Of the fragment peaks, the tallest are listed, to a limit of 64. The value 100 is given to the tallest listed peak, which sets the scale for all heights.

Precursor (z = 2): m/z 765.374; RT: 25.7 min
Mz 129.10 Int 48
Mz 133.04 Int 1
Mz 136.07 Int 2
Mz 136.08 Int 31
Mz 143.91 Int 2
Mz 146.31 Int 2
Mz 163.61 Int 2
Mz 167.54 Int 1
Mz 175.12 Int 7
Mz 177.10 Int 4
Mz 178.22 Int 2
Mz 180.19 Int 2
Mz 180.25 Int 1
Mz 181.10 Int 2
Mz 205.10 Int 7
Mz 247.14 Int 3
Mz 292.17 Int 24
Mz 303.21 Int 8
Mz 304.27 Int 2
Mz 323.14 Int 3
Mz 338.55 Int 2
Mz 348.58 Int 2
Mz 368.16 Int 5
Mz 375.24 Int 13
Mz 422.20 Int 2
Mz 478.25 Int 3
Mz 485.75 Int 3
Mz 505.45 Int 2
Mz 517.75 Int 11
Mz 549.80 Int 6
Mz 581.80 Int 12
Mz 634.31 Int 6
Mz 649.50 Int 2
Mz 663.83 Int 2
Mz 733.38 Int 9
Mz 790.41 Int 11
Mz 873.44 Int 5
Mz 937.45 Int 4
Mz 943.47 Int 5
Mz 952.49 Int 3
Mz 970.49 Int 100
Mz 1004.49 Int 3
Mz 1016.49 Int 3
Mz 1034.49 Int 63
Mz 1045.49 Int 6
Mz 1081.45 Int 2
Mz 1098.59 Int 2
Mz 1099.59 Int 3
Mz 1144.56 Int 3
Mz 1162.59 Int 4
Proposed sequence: GFYKPM(ox)GVSGDSLR, probability 0.99
Calculated mass: 1528.7344 Da | Matched intensity: 74% | Precursor neutral mass: 1528.733 Da | Order taken from the database: G1-F2, S9-D11, S12-L13
Fragment assignments: 136.08 imm Y; 175.12 y1; 177.10 a2; 205.10 b2; 292.17 internal YK; 368.16 b3; 375.24 y3; 478.25 b4-H2O; 485.75 y10-CH4SO 2+; 517.75 y10 2+; 549.80 y11-CH4SO 2+; 581.80 y11 2+; 634.31 y6; 733.38 y7; 790.41 y8; 873.44 y9-CH4SO; 937.45 y9; 970.49 y10-CH4SO; 1016.49 y10-H2O; 1034.49 y10; 1098.59 y11-CH4SO; 1162.59 y11

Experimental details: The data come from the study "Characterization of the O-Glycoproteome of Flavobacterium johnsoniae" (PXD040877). Derived from Flavobacterium johnsoniae UW101. The sample was digested using trypsin. The data come from Orbitrap Fusion Lumos.